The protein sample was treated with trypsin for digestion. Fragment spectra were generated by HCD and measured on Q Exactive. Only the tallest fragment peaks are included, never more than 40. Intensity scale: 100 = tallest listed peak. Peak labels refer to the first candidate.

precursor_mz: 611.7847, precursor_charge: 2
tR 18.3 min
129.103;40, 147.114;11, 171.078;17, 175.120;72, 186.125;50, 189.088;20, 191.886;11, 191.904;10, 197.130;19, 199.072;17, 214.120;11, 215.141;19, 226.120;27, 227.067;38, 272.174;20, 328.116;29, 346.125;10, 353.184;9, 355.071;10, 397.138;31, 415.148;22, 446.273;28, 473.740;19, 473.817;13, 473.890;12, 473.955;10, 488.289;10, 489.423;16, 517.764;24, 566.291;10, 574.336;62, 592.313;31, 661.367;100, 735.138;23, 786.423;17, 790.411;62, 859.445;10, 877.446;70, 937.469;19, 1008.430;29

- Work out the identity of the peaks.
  [(171.08, "internal-TS-H2O"), (175.12, "y(1)"), (189.09, "internal-TS"), (197.13, "internal-LT-H2O"), (215.14, "internal-LT"), (227.07, "b(2)-H2O"), (328.12, "b(3)-H2O"), (346.13, "b(3)"), (415.15, "b(4)-H2O"), (446.27, "y(4)"), (574.34, "y(6)"), (661.37, "y(7)"), (790.41, "y(8)"), (877.45, "y(9)")]

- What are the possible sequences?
  (ac)-SDTSESGAGLTR
Estimated confidence: secure, 99%

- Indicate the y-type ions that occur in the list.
  y1, y4, y6, y7, y8 and y9.

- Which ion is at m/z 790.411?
  At m/z 790.411 the ion is y(8), which denotes the last 8 residues (ESGAGLTR), charge 1+.

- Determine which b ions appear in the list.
  b3.